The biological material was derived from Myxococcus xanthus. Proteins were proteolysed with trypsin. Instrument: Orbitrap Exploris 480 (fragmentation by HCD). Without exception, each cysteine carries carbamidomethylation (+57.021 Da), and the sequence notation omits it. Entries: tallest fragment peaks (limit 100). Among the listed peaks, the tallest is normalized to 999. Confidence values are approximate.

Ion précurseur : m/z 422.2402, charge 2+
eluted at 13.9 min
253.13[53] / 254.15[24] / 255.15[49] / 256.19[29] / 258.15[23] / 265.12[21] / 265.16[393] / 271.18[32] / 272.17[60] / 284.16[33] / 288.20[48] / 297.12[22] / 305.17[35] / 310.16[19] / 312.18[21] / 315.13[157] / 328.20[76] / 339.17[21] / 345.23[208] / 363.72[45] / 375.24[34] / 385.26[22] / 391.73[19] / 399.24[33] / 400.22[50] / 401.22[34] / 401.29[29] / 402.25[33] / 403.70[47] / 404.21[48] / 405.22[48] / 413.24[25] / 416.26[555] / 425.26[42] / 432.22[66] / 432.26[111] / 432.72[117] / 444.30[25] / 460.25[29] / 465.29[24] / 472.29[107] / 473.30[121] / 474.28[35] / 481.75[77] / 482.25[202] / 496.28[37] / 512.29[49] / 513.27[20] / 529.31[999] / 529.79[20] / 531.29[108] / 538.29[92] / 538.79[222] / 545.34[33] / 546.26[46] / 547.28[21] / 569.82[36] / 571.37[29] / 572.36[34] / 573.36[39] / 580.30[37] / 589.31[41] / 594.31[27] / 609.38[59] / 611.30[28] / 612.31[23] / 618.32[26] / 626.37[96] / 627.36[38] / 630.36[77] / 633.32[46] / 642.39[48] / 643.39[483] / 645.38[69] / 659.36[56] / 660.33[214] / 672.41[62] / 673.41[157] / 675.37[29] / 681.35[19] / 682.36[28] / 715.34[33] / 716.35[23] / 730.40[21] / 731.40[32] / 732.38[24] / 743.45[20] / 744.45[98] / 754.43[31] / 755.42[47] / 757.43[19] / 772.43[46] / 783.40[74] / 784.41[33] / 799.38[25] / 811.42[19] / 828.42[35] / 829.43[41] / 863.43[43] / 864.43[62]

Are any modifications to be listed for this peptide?
Negative.

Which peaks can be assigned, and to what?
288.20 [y2] | 345.23 [y3] | 416.26 [y4] | 643.39 [y6] | 772.43 [y7] | 315.13 [b3] | 271.18 [y2-NH3] | 328.20 [y3-NH3] | 399.24 [y4-NH3] | 626.37 [y6-NH3] | 754.43 [y7-H2O] | 755.42 [y7-NH3] | 297.12 [b3-H2O] | 413.24 [p-H2O 2+]

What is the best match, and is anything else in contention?
AENIAGLR
Confidence: very likely
Competing matches: -

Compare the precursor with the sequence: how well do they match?
The calculated m/z is 422.2378, so the error is +5.7 ppm.

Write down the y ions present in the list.
y2, y3, y4, y6 and y7.

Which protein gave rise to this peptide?
Bifunctional metallophosphatase/5'-nucleotidase (HNV28_15435, A0A7Y4IIY5), residues 204 to 211; the same sequence is also encoded elsewhere (other genes: 1).

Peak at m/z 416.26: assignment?
m/z: 416.26 | Ion: y4 | Description: the last 4 residues (AGLR), charge 1+